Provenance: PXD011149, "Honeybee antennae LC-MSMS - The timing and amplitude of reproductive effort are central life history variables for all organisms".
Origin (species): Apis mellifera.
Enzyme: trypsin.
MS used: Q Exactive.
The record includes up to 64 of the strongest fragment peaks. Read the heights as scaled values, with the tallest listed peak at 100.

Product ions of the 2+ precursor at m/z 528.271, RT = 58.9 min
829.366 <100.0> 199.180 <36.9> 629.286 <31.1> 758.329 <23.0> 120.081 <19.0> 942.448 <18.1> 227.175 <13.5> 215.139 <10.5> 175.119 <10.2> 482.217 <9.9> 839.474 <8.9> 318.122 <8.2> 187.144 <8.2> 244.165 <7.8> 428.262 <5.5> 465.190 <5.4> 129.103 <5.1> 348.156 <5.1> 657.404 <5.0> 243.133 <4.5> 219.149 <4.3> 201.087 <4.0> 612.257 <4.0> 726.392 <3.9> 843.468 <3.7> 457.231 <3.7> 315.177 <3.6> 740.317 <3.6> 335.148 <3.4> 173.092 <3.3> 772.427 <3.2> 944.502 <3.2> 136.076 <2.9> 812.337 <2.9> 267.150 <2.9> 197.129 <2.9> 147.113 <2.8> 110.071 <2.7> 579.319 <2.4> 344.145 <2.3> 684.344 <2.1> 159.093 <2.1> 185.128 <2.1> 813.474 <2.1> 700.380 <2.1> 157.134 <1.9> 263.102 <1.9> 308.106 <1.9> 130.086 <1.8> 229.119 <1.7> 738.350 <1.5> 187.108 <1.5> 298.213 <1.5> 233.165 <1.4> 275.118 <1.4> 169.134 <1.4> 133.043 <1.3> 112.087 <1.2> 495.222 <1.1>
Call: LLAEFFC[Carbamidomethyl]R
P(correct): 0.99
Could also be: nothing close
PTMs: carbamidomethylation on C7; Matched intensity: 72%; Backbone bonds with an ion: 7 of 7; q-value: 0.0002; Source protein: NPC intracellular cholesterol transporter 1 isoform X1 (LOC552375, A0A7M7MRQ0); Location: 393-400; Order not fixed by the main ion series: none
What each peak is: 112.09 -> immonium R-NH3 | 120.08 -> immonium F | 133.04 -> immonium C(cam) | 157.13 -> internal-LA-CO | 173.09 -> internal-AE-CO | 175.12 -> y1 | 185.13 -> internal-LA | 199.18 -> a2 | 201.09 -> internal-AE | 227.18 -> b2 | 298.21 -> b3 | 308.11 -> internal-FC[Carbamidomethyl] | 318.12 -> y2-NH3 | 335.15 -> y2 | 348.16 -> internal-AEF | 465.19 -> y3-NH3 | 482.22 -> y3 | 495.22 -> internal-AEFF | 612.26 -> y4-NH3 | 629.29 -> y4 | 740.32 -> y5-H2O | 758.33 -> y5 | 812.34 -> y6-NH3 | 829.37 -> y6 | 942.45 -> y7